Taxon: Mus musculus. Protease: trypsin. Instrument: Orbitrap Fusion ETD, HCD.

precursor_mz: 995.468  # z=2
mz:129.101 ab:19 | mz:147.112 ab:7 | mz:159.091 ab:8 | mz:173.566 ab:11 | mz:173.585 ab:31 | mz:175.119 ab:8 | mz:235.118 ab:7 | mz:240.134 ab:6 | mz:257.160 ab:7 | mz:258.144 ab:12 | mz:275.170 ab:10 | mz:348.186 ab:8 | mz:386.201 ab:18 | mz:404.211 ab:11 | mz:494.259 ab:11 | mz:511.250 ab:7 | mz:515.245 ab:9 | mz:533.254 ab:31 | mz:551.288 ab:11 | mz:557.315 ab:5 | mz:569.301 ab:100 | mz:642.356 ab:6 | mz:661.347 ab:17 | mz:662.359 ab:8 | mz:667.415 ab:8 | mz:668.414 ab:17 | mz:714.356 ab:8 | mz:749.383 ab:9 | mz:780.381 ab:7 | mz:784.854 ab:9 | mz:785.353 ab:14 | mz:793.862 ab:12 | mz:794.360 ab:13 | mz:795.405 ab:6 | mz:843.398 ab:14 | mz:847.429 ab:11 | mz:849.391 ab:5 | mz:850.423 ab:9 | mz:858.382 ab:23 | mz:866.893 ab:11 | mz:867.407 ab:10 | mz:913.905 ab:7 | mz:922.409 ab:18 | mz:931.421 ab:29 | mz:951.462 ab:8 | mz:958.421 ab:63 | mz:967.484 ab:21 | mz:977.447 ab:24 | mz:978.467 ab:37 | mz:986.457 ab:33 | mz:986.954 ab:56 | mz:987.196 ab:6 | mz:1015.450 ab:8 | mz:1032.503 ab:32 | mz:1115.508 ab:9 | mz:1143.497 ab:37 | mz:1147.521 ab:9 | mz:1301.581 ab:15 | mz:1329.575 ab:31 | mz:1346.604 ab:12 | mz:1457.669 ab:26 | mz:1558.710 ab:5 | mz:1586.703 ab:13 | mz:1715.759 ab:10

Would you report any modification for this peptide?
Modifications to report: none.

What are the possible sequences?
LWREEEDGQWKEEQK
Conf.: 99%

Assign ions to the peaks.
129.101 [y1-18], 147.112 [y1], 159.091 [imm. W], 257.160 [y2-18], 258.144 [y2-17], 275.170 [y2], 386.201 [y3-18], 404.211 [y3], 515.245 [y4-18], 533.254 [y4], 661.347 [y5], 714.356 [b5], 784.854 [b12-18^2+], 785.353 [b12-17^2+], 793.862 [b12^2+], 794.360 [b12^2+ isotope], 843.398 [b6], 847.429 [y6], 858.382 [b13^2+], 913.905 [b14-17^2+], 922.409 [b14^2+], 958.421 [b7], 986.457 [p-18^2+], 986.954 [p-17^2+], 1015.450 [b8], 1032.503 [y8], 1115.508 [a9], 1143.497 [b9], 1147.521 [y9], 1301.581 [a10], 1329.575 [b10], 1457.669 [b11], 1558.710 [a12], 1586.703 [b12], 1715.759 [b13]